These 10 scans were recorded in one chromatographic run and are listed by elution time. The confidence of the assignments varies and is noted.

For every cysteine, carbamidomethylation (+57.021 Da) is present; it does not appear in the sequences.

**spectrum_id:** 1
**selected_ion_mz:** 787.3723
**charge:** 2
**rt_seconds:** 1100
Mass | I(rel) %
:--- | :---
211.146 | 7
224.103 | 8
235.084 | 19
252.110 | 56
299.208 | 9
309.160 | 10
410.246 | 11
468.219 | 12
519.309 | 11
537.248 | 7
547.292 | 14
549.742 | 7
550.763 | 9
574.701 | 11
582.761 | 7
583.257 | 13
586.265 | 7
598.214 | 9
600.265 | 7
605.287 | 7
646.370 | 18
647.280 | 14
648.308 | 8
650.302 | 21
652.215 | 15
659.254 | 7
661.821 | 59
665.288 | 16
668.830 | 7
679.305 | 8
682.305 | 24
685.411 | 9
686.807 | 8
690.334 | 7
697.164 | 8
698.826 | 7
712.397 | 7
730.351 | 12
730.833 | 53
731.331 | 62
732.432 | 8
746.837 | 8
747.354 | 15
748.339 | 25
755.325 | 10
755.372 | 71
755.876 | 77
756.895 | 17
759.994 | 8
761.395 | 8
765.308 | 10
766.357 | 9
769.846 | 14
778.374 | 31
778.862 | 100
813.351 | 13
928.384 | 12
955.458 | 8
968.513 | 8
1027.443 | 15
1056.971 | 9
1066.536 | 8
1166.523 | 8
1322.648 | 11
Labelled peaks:
| m/z | ion |
|---|---|
| 813.351 | y7 |
| 928.384 | y8 +D |
| 1027.443 | y9 +V |
| 582.761 | y10^2 +H |
| 682.305 | y12^2 +AQ |
| 730.833 | y13^2 +P |
| 211.146 | b2 +LP |
| 410.246 | b4 +AQ |
| 547.292 | b5 +H |
| 646.370 | b6 +V |
| 761.395 | b7 +D |
| 648.308 | y6-CH4SO |
| 550.763 | y10-CH4SO^2 |
| 755.372 | precursor-CH4SO^2 |
| 778.374 | precursor-H2O^2 |
| 778.862 | precursor-NH3^2 |
| 731.331 | y13^2 13C |
| 755.876 | precursor-CH4SO^2 13C |
Matches:
- LPAQHVDTGM(+15.99)GFER (fairly high)

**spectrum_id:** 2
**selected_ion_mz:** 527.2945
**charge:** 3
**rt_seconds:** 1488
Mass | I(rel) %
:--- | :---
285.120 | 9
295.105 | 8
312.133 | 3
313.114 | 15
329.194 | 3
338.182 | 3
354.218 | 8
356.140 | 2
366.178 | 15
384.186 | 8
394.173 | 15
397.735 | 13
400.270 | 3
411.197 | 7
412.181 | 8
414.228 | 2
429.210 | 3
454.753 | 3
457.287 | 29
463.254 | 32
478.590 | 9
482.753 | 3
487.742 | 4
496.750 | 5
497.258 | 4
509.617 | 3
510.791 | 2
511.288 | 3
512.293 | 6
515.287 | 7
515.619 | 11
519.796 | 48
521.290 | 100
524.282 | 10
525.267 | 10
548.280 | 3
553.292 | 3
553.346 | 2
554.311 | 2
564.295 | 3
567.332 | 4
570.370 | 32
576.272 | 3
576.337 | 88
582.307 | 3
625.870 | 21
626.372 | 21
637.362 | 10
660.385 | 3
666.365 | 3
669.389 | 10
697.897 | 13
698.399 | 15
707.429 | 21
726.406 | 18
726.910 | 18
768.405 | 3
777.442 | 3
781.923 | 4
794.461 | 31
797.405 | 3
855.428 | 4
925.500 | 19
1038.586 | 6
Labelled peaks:
| m/z | ion |
|---|---|
| 400.270 | y3 +RPK |
| 457.287 | y4 +G |
| 570.370 | y5 +L |
| 707.429 | y6 +H |
| 354.218 | y6^2 |
| 794.461 | y7 +S |
| 397.735 | y7^2 |
| 925.500 | y8 +M |
| 463.254 | y8^2 |
| 1038.586 | y9 +L |
| 519.796 | y9^2 |
| 576.337 | y10^2 +I |
| 625.870 | y11^2 +V |
| 669.389 | y12^2 +S |
| 697.897 | y13^2 +G |
| 726.406 | y14^2 +G |
| 429.210 | b5 |
| 553.346 | y5-NH3 |
| 777.442 | y7-NH3 |
| 510.791 | y9-H2O^2 |
| 511.288 | y9-NH3^2 |
| 567.332 | y10-H2O^2 |
| 660.385 | y12-H2O^2 |
| 312.133 | b4-H2O |
| 313.114 | b4-NH3 |
| 411.197 | b5-H2O |
| 412.181 | b5-NH3 |
| 524.282 | b6-H2O |
| 525.267 | b6-NH3 |
| 637.362 | b7-H2O |
| 768.405 | b8-H2O |
| 855.428 | b9-H2O |
| 496.750 | b10-H2O^2 |
| 553.292 | b11-H2O^2 |
| 521.290 | precursor-H2O^3 |
| 338.182 | internal-SHL |
| 356.140 | internal-MSH |
| 626.372 | y11^2 13C |
| 698.399 | y13^2 13C |
| 726.910 | y14^2 13C |
Matches:
- QGGSVILMSHLGRPK (high)

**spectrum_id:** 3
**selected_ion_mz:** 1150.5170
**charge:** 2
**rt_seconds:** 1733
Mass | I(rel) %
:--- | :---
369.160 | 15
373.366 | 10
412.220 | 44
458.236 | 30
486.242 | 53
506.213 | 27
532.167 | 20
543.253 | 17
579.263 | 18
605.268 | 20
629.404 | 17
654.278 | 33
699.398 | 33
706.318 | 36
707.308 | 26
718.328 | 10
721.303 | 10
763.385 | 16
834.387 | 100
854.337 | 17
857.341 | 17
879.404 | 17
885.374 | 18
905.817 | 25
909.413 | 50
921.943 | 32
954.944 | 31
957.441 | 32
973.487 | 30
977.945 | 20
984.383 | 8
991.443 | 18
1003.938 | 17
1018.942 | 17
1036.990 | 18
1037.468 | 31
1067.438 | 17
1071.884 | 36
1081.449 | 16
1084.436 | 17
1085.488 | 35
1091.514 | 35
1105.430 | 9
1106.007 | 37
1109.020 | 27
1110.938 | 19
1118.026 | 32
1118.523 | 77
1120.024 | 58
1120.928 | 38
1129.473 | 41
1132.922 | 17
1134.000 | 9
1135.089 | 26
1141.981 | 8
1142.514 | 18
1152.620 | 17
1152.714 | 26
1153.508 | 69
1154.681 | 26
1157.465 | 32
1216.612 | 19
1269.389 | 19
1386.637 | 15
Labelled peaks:
| m/z | ion |
|---|---|
| 579.263 | y4 |
| 707.308 | y6 +GA |
| 854.337 | y7 +M(+15.99) |
| 1084.436 | y9 +TE |
| 879.404 | y15^2 |
| 957.441 | y17^2 +VG |
| 486.242 | b5 |
| 543.253 | b6 +G |
| 706.318 | b7 +Y |
| 834.387 | b8 +Q |
| 1216.612 | b12 |
| 369.160 | b4-H2O |
| 1118.523 | precursor-CH4SO^2 |
| 412.220 | internal-PSAVG |
Matches:
- MPSAVGYQPTLATEM(+15.99)GAM(+15.99)QER (fairly high)

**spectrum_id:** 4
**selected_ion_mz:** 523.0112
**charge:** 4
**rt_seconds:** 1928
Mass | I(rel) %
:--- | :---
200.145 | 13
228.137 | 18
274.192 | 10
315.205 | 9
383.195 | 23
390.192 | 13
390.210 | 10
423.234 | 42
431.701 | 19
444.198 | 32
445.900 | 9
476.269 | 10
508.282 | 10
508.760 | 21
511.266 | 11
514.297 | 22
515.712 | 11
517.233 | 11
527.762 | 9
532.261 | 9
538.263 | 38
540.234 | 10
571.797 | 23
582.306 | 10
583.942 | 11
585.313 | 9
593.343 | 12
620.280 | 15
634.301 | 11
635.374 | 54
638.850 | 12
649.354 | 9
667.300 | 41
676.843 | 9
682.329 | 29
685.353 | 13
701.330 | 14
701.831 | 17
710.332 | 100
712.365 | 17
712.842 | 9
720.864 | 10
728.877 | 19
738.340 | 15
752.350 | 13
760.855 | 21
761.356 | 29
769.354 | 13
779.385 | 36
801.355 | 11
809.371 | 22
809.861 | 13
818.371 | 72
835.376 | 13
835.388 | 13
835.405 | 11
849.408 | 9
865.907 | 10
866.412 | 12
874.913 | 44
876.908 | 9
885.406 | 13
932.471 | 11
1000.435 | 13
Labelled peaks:
| m/z | ion |
|---|---|
| 423.234 | y3 +TFR |
| 538.263 | y4 +D |
| 667.300 | y5 +E |
| 738.340 | y6 +A |
| 885.406 | y7 +F |
| 1000.435 | y8 +D |
| 710.332 | y12^2 |
| 760.855 | y13^2 +T |
| 818.371 | y14^2 +D |
| 874.913 | y15^2 +L |
| 228.137 | b2 +IN |
| 701.330 | y12-H2O^2 |
| 701.831 | y12-NH3^2 |
| 752.350 | y13-NH3^2 |
| 809.371 | y14-H2O^2 |
| 809.861 | y14-NH3^2 |
| 865.907 | y15-H2O^2 |
| 682.329 | internal-PGHKDF |
| 761.356 | y13^2 13C |
| 866.412 | y15-H2O^2 13C |
Matches:
- INILDTPGHKDFAEDTFR (high)

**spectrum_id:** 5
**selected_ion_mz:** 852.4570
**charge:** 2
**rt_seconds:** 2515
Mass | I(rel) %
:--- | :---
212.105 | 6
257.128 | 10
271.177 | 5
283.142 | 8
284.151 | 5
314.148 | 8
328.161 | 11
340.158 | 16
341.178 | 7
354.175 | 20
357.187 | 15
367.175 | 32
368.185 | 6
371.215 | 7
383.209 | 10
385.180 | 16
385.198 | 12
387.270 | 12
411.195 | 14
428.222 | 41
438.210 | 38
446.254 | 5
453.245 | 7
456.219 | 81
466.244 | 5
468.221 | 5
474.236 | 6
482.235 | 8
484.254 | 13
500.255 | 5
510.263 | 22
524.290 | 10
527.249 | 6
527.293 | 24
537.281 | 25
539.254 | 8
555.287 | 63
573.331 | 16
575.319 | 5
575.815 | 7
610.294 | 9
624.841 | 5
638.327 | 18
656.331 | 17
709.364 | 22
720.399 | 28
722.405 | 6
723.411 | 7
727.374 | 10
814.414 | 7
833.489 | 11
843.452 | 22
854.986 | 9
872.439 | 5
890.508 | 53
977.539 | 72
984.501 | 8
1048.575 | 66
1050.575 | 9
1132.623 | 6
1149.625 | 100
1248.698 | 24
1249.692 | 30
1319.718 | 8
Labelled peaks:
| m/z | ion |
|---|---|
| 387.270 | y3 +VIR |
| 573.331 | y5 +AD |
| 720.399 | y6 +F |
| 833.489 | y7 +I |
| 890.508 | y8 +G |
| 977.539 | y9 +S |
| 1048.575 | y10 +A |
| 1149.625 | y11 +T |
| 575.319 | y11^2 |
| 1248.698 | y12 +V |
| 624.841 | y12^2 |
| 1319.718 | y13 +A |
| 257.128 | b4 |
| 314.148 | b5 +G |
| 385.180 | b6 +A |
| 456.219 | b7 +A |
| 555.287 | b8 +V |
| 656.331 | b9 +T |
| 727.374 | b10 +A |
| 814.414 | b11 +S |
| 984.501 | b13 +GI |
| 271.177 | y2-NH3 |
| 367.175 | b6-H2O |
| 438.210 | b7-H2O |
| 537.281 | b8-H2O |
| 638.327 | b9-H2O |
| 709.364 | b10-H2O |
| 357.187 | a6 |
| 428.222 | a7 |
| 527.293 | a8 |
| 843.452 | precursor-H2O^2 |
| 1249.692 | y12 13C |
Matches:
- GAGAGAAVTASGIFADVIR (high)

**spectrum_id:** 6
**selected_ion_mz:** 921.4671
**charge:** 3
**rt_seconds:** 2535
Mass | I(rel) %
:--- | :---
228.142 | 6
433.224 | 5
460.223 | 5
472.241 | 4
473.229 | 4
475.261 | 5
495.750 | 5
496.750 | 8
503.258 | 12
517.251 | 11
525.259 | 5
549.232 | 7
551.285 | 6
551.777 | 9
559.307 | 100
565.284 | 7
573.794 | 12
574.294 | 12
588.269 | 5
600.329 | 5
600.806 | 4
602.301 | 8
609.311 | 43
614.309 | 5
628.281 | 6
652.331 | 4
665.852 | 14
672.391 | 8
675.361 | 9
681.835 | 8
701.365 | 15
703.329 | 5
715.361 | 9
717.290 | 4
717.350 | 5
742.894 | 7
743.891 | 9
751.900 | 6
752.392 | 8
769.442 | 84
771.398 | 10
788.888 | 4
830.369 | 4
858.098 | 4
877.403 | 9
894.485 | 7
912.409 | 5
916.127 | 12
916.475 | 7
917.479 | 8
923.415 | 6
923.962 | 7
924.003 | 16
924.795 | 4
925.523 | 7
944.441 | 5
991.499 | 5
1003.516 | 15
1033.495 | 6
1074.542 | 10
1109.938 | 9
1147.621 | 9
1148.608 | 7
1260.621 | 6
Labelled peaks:
| m/z | ion |
|---|---|
| 559.307 | y5 |
| 672.391 | y6 +I |
| 769.442 | y7 +P |
| 916.475 | y8 +M(+15.99) |
| 1003.516 | y9 +S |
| 1074.542 | y10 +A |
| 602.301 | y11^2 +E |
| 1260.621 | y12 +G |
| 503.258 | b6 |
| 1033.495 | b12 |
| 944.441 | b11-H2O |
| 917.479 | y8 13C |
Matches:
- GVAFGADSGTVALALATGEASM(+15.99)PIPESVK (fairly high)

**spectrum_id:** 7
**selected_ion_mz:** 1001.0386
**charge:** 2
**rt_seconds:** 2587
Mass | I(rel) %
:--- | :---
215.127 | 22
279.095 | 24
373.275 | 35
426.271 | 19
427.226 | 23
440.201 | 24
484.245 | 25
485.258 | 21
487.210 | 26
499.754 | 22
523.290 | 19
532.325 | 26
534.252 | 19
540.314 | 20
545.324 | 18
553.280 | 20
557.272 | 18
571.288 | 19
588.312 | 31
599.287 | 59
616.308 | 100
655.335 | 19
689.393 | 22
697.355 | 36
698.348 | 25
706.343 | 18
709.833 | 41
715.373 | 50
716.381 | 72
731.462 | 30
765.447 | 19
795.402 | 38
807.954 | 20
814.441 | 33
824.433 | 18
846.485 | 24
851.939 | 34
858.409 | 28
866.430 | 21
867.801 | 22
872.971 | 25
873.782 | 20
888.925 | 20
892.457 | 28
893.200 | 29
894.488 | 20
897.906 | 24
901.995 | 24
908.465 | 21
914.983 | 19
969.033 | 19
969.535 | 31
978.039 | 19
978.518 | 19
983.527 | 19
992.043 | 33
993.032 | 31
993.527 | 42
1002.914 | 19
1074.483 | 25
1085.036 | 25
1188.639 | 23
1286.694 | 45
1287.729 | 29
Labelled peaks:
| m/z | ion |
|---|---|
| 373.275 | y3 +IIK |
| 1286.694 | y11 |
| 616.308 | b6 |
| 715.373 | b7 +V |
| 814.441 | b8 +V |
| 892.457 | y16-NH3^2 |
| 599.287 | b6-NH3 |
| 697.355 | b7-H2O |
| 698.348 | b7-NH3 |
| 588.312 | a6 |
| 969.033 | precursor-CH4SO^2 |
| 992.043 | precursor-H2O^2 |
| 969.535 | precursor-CH4SO^2 13C |
Matches:
- LSGMNLVVNDLDM(+15.99)PLIIK (low)

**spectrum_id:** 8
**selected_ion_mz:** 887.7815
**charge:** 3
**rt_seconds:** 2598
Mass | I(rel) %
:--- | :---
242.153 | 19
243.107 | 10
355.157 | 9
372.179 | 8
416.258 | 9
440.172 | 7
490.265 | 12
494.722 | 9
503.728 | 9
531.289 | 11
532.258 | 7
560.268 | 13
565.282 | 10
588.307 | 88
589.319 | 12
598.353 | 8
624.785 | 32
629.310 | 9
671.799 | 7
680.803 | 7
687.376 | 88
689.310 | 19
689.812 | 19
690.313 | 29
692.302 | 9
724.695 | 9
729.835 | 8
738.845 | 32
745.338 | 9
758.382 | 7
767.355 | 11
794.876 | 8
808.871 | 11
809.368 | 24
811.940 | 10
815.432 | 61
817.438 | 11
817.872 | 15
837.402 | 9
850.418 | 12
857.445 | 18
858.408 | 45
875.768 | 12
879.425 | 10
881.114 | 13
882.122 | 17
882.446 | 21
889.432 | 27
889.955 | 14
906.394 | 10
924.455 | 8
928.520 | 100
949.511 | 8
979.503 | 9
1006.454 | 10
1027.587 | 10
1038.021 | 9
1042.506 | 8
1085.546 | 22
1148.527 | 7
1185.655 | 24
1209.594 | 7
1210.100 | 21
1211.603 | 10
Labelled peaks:
| m/z | ion |
|---|---|
| 416.258 | y4 |
| 531.289 | y5 +D |
| 588.307 | y6 +G |
| 687.376 | y7 +V |
| 815.432 | y8 +Q |
| 928.520 | y9 +L |
| 1027.587 | y10 +V |
| 1185.655 | y12 +GT |
| 690.313 | b6 |
| 1006.454 | b10 |
Matches:
- QVEGFESGATLEEVGTVLQVGDGIAR (fairly high)

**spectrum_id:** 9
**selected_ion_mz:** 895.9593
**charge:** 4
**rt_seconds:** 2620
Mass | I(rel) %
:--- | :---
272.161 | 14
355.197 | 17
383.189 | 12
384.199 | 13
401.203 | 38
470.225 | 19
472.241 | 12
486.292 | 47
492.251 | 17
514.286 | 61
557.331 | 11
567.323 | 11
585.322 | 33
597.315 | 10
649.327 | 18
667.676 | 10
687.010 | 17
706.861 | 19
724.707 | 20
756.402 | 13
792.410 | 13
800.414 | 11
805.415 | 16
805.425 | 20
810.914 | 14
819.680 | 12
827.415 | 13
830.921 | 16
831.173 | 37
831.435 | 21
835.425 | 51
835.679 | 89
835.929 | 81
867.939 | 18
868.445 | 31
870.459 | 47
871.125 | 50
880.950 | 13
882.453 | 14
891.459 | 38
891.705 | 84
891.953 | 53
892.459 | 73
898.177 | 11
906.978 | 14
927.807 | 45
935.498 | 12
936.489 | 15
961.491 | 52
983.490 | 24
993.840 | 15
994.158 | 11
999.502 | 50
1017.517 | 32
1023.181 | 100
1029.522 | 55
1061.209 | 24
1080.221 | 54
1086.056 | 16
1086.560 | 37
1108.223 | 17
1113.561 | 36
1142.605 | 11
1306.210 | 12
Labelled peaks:
| m/z | ion |
|---|---|
| 597.315 | y4 |
| 882.453 | y7 +GVE |
| 983.490 | y8 +T |
| 492.251 | y8^2 |
| 1113.561 | y32^3 |
| 835.425 | y32^4 |
| 401.203 | b4 |
| 805.425 | y14-NH3^2 |
| 999.502 | y18-NH3^2 |
| 383.189 | b4-H2O |
| 891.459 | precursor-H2O^4 |
| 891.705 | precursor-NH3^4 |
| 835.679 | y32^4 13C |
| 835.929 | y32^4 13C2 |
| 891.953 | precursor-NH3^4 13C |
Matches:
- IETGVANTGDPVEIIGMGAEKLTSTITGVEM(+15.99)FRK (low)

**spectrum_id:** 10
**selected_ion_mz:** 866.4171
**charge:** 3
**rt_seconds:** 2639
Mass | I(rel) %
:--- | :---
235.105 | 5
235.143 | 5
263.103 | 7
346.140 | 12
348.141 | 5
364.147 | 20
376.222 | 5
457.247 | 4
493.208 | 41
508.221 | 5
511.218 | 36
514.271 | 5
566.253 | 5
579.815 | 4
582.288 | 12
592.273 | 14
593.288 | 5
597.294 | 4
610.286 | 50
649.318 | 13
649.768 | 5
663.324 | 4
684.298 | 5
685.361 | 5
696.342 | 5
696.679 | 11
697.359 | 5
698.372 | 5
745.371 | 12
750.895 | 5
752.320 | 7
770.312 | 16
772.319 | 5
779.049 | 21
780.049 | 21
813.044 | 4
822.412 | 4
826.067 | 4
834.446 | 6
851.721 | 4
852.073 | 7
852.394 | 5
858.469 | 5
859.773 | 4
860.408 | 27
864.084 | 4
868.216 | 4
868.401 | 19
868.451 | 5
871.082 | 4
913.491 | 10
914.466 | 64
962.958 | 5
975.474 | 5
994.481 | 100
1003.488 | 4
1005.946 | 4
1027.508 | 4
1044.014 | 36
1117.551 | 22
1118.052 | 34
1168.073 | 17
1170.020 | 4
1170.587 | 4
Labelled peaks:
| m/z | ion |
|---|---|
| 649.318 | y5 |
| 750.895 | y13^2 |
| 914.466 | y16^2 +PTE |
| 994.481 | y17^2 +C |
| 1044.014 | y18^2 +V |
| 1117.551 | y19^2 +F |
| 1168.073 | y20^2 +T |
| 779.049 | y20^3 |
| 263.103 | b2 +DF |
| 364.147 | b3 +T |
| 511.218 | b4 +F |
| 610.286 | b5 +V |
| 770.312 | b6 +C |
| 745.371 | y6-NH3 |
| 346.140 | b3-H2O |
| 493.208 | b4-H2O |
| 592.273 | b5-H2O |
| 235.105 | a2 |
| 582.288 | a5 |
| 860.408 | precursor-H2O^3 |
| 508.221 | internal-TFVC |
| 1118.052 | y19^2 13C |
Matches:
- DFTFVCPTELHAFQAALPEFEK (fairly high)

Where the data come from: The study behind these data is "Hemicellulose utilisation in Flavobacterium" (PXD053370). The sample under study is from Flavobacterium sp. F52. Conditions of this sample: material: whole cells; medium: minimal A medium with glucose. The digesting enzyme was trypsin. Source instrument: Orbitrap Fusion.